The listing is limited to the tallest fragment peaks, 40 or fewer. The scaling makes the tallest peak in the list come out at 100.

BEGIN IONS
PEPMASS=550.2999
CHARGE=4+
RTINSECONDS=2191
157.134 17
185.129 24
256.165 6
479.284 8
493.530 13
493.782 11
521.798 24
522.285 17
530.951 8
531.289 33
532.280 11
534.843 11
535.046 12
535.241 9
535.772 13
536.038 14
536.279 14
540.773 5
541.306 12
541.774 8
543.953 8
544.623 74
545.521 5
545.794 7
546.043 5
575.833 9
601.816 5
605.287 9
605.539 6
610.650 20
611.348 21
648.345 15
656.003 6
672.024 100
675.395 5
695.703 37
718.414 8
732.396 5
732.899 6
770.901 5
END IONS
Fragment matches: 610.650: y16³⁺, 648.345: y17³⁺ +I, 672.024: y18³⁺ +A, 695.703: y19³⁺ +A, 185.129: b2 +LA, 256.165: b3 +A, 157.134: a2, 545.794: p-H2O⁴⁺, 546.043: p-NH3⁴⁺
Best hit: LAAIGSTHGHRWVPGIC[+57.0215]LPR, probability 0.90
PTMs: carbamidomethylation on C17; Molecular formula: C98H156N32O24S; Backbone bonds with an ion: 4 of 19; Observed mass: 2197.170 Da; Order not shown by the fragments: G5-R20

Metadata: Precursor fragmentation: HCD. These are synthetic peptides, not a digest.